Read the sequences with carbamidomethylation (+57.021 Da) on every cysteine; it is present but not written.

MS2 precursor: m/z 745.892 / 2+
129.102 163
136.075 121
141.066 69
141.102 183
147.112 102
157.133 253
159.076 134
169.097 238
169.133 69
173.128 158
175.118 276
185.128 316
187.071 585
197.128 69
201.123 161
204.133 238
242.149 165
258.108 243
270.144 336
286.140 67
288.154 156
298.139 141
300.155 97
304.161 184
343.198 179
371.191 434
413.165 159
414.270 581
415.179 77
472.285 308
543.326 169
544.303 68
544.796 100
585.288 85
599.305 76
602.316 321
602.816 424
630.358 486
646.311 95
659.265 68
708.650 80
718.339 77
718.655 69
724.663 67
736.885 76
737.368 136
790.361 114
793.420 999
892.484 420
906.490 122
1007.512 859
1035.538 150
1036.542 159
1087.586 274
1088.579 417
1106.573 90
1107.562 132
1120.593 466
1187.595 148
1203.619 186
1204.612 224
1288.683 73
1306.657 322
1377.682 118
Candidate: IAGEIDVYSAPSLR
Confidence: fairly confident, 90%
Mods: none
Formula: C66H107N17O22
Backbone bonds with an ion: 11 of 13
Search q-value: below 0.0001
Protein: Anti-sigma factor antagonist (BATR1942_21095, A0ABM5M601)
Location: 18-31
Organism: Bacillus atrophaeus
Residues the ladder does not order: P11-L13
Interpreted peaks:
129.102 163 unknown
136.075 121 Y immonium
141.066 69 internal SA-H2O
141.102 183 internal AP-CO
147.112 102 unknown
157.133 253 a2
159.076 134 internal SA
169.097 238 internal AP
169.133 69 unknown
173.128 158 internal SL-CO
175.118 276 y1
185.128 316 b2
187.071 585 internal GE
197.128 69 unknown
201.123 161 internal SL
204.133 238 unknown
242.149 165 b3
258.108 243 internal AGE
270.144 336 unknown
286.140 67 unknown
288.154 156 unknown
298.139 141 unknown
300.155 97 internal GEI
304.161 184 unknown
343.198 179 a4
371.191 434 b4
413.165 159 unknown
414.270 581 unknown
415.179 77 internal GEID
472.285 308 y4
543.326 169 y5
544.303 68 unknown
544.796 100 unknown
585.288 85 unknown
599.305 76 b6
602.316 321 unknown
602.816 424 unknown
630.358 486 y6
646.311 95 unknown
659.265 68 unknown
708.650 80 unknown
718.339 77 unknown
718.655 69 unknown
724.663 67 unknown
736.885 76 precursor-H2O^2+
737.368 136 unknown
790.361 114 unknown
793.420 999 y7
892.484 420 y8
906.490 122 unknown
1007.512 859 y9
1035.538 150 unknown
1036.542 159 unknown
1087.586 274 unknown
1088.579 417 unknown
1106.573 90 unknown
1107.562 132 unknown
1120.593 466 y10
1187.595 148 unknown
1203.619 186 unknown
1204.612 224 unknown
1288.683 73 unknown
1306.657 322 y12
1377.682 118 y13

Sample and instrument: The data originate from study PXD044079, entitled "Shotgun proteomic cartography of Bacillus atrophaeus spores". This one is from Bacillus atrophaeus ATCC 9372. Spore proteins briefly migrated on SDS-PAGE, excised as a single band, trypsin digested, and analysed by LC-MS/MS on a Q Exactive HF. Recorded for this sample: strain: ATCC 9372; material: spores; extract: SDS-PAGE single band, trypsin digest. Protein digestion was performed with trypsin. Acquired on Q Exactive HF.